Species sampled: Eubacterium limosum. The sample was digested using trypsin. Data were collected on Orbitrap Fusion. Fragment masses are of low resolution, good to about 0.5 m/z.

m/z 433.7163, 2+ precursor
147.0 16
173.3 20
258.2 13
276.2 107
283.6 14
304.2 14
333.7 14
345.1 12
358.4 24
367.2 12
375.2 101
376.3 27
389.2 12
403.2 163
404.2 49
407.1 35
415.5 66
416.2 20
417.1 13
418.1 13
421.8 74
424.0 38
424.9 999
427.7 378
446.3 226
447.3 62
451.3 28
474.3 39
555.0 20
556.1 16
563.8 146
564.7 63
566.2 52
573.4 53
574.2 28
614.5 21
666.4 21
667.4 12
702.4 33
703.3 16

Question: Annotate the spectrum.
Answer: y2 +EK = 276.2; y3 +V = 375.2; y4 +A = 446.3; y6 +GY = 666.4; b4-H2O = 403.2; b5-H2O = 474.3; b6-H2O = 573.4; b7-H2O = 702.4; parent-H2O++ = 424.9; y3 isotope = 376.3; b4-H2O isotope = 404.2; y4 isotope = 447.3; y6 isotope = 667.4; b7-H2O isotope = 703.3

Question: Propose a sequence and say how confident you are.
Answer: EAGYAVEK, secure, 99%

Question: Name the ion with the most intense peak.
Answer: m/z 424.9 = parent-H2O++; the whole peptide after loss of water.